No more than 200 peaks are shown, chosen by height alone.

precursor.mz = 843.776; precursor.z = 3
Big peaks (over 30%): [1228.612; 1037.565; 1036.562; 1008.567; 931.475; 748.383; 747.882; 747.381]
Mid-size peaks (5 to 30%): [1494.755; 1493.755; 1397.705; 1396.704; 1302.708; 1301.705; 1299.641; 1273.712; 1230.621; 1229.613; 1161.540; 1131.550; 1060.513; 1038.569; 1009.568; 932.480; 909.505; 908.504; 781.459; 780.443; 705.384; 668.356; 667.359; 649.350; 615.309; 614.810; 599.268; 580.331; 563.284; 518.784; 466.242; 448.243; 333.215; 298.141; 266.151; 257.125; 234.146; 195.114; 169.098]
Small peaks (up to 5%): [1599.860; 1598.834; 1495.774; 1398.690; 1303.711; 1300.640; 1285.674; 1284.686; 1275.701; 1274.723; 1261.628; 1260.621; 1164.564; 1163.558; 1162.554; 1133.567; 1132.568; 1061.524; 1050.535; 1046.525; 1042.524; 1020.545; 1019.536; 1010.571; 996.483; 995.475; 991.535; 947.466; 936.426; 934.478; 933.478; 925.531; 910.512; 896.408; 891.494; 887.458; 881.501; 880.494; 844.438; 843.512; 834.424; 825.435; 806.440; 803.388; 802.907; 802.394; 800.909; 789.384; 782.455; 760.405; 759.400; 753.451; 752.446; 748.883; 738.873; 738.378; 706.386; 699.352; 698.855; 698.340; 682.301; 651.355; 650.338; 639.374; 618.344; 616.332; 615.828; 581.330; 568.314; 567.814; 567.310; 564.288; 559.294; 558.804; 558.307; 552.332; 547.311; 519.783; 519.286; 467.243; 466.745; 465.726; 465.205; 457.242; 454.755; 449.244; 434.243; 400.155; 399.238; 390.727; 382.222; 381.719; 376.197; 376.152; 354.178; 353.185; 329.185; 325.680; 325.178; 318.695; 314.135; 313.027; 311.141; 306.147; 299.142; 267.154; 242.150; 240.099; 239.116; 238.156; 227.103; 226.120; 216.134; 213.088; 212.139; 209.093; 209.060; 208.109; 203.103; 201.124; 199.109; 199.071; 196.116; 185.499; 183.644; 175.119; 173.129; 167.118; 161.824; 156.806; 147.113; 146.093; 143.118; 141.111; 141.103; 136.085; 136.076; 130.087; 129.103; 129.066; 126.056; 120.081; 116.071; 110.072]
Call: RYFISLQQPPAPAEPESAVDVSK (99%)
Modifications: none; Calculated monoisotopic mass: 2528.2911 Da; Neutral mass: 2528.306 Da; Residues whose order the peaks leave open: R1-I4
What each peak is:
  747.38 y15²⁺
  1036.56 b8
  747.88 y15²⁺ M+1
  1037.57 b8 M+1
  1228.61 y12
  931.48 y9
  748.38 y15²⁺ M+2
  1008.57 a8
  908.50 b7
  266.15 int(PPA)
  1229.61 y12 M+1
  780.44 b6
  1301.71 b11
  1493.76 y15
  1396.70 y14
  1009.57 a8 M+1
  614.81 y12²⁺
  932.48 y9 M+1
  1038.57 b8 M+2
  298.14 int(PAE)
  909.51 b7 M+1
  667.36 b5
  1397.71 y14 M+1
  1494.76 y15 M+1
  1302.71 b11 M+1
  169.10 int(PA)
  649.35 b5-H2O
  580.33 b4
  563.28 int(PPAPAE)
  615.31 y12²⁺ M+1
  466.24 y9²⁺
  234.15 y2
  518.78 b8²⁺
  1230.62 y12 M+2
  448.24 y4
  195.11 int(PP)
  599.27 int(PESAVD)
  705.38 y7
  1131.55 y11
  333.22 y3
  668.36 b5 M+1
  1060.51 y10
  1273.71 a11
  1299.64 y13
  257.13 int(QQ)
  567.31 b9²⁺
  1019.54 b8-NH3
  567.81 b9²⁺ M+1
  1303.71 b11 M+2
  748.88 y15²⁺ M+3
  141.10 int(PA-CO)
  752.45 a6
  547.31 y5
  381.72 b6-H2O²⁺
  434.24 int(PPAPA)
  933.48 y9 M+2
  519.29 b8²⁺ M+1
  581.33 b4 M+1
  147.11 y1
  136.08 imm Y
  129.10 y1-H2O
  618.34 y6
  1274.72 a11 M+1
  467.24 y9²⁺ M+2
  1010.57 a8 M+2
  466.75 y9²⁺ M+1
  227.10 int(EP)
  698.86 y14²⁺
  1061.52 y10 M+1
  454.76 b7²⁺
  910.51 b7 M+2
  651.36 b11²⁺
  568.31 b9²⁺ M+2
  267.15 int(PPA) M+1
  1020.55 b8-NH3 M+1
  1284.69 b11-NH3
  382.22 b6-H2O²⁺ M+1
  699.35 y14²⁺ M+1
  329.19 int(SLQ)
  209.09 int(EP-H2O)
  199.11 int(EP-CO)
  564.29 int(PPAPAE) M+1
  242.15 int(LQ)
  1598.83 b14
  226.12 int(QP)
  390.73 b6²⁺
  552.33 a4
  834.42 y8
  173.13 int(IS-CO)
  706.39 y7 M+1
  738.38 y15-H2O²⁺
  1300.64 y13 M+1
  311.14 int(YF)
  753.45 a6 M+1
  354.18 int(QQP)
  738.87 y15-H2O²⁺ M+1
  314.14 int(PES)
  299.14 int(PAE) M+1
  457.24 int(SLQQ)
  934.48 y9 M+3
  558.31 b9-H2O²⁺
  201.12 int(IS)
  120.08 imm F
  130.09 y1-NH3
  558.80 b9-H2O²⁺ M+1
  449.24 y4 M+1
  325.18 b5-H2O²⁺
  167.12 int(PP-CO)
  196.12 int(PP) M+1
  216.13 y2-H2O

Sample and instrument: The sample was sourced from Homo sapiens. For these spectra the fragmentation method was HCD.